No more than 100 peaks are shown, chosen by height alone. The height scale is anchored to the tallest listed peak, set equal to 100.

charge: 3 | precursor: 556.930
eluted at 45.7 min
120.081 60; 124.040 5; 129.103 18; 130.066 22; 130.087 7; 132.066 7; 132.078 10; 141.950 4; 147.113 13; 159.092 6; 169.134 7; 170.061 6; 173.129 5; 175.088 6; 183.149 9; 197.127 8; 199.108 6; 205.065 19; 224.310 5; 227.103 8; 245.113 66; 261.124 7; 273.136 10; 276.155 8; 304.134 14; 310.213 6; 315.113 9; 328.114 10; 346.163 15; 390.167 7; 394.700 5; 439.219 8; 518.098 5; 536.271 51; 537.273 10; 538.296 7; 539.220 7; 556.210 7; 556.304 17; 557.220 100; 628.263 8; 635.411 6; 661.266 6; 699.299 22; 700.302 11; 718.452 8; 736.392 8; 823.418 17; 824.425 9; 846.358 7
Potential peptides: {"GKDPDDAFSSIPYEK": "99%"}
Elemental formula: C74H109N17O27 | Explained intensity: 43% | Cleavages seen: 8 of 14 | Source protein: Leucine aminopeptidase 2 (AO090011000940, Q2TZ99) | Protein positions: 374-388 | Species: Aspergillus oryzae | Measured neutral mass: 1667.768 Da | Residues the ladder does not order: G1-D6, S10-I11
Peak annotations: 147.113 is y1 +K; 276.155 is y2 +E; 439.219 is y3 +Y; 536.271 is y4 +P; 736.392 is y6 +SI; 823.418 is y7 +S; 628.263 is b6; 699.299 is b7 +A; 846.358 is b8 +F; 129.103 is y1-H2O; 130.087 is y1-NH3; 130.066 is y2-NH3++; 261.124 is internal PY; 328.114 is internal DPD; 390.167 is internal PYE; 120.081 is immonium F; 537.273 is y4 iso1; 700.302 is b7 iso1; 824.425 is y7 iso1

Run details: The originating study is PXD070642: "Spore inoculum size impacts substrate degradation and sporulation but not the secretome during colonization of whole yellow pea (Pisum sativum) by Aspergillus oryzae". The study covers Lathyrus oleraceus and Aspergillus oryzae RIB40. Recorded for this sample: material: aqueous extract of colonized pea; time: 7 days; medium: whole yellow pea (solid-state fermentation). Protease used: trypsin. The spectra were recorded on Orbitrap Exploris 480.